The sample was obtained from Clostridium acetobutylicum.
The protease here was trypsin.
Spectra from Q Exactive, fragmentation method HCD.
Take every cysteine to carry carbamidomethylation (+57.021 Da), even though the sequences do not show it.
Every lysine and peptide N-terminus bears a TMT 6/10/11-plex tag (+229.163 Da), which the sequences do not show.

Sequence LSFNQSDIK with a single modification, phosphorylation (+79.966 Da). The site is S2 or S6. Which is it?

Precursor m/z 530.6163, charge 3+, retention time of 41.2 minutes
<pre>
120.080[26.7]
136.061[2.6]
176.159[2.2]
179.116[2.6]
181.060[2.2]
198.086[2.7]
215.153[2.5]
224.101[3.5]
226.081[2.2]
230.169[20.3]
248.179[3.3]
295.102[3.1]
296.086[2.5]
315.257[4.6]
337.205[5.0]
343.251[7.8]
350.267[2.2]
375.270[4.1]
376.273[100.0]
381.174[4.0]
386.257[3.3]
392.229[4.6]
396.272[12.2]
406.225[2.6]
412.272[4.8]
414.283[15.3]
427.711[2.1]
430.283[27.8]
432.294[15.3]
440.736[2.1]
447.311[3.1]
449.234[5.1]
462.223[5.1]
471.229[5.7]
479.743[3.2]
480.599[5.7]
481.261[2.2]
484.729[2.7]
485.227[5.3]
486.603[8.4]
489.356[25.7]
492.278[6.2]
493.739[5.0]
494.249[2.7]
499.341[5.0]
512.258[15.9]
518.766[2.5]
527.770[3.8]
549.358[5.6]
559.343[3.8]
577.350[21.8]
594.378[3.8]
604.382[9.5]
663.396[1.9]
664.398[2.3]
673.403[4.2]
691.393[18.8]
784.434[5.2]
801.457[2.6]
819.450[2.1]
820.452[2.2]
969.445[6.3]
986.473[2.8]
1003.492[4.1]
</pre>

The modification must be on S6, not on S2, to fit b2 at 430.283, b3 at 577.350 and b4 at 691.393. The residue carrying it is S6: LSFNQS(+79.97)DIK.

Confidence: near certain, 99%
Ions assigned:
| m/z | ion |
|---|---|
| 120.080 | Imm-F |
| 230.169 | cleaved tag |
| 315.257 | a1 |
| 337.205 | y4-H3PO4 2+ |
| 343.251 | b1 |
| 376.273 | y1 |
| 412.272 | b2-H2O |
| 430.283 | b2 |
| 489.356 | y2 |
| 549.358 | a3 |
| 559.343 | b3-H2O |
| 577.350 | b3 |
| 604.382 | y3 |
| 663.396 | a4 |
| 673.403 | y4-H3PO4 |
| 691.393 | b4 |
| 801.457 | y5-H3PO4 |
| 819.450 | b5 |
| 820.452 | b5 M+1 |
| 1003.492 | b7-H3PO4 |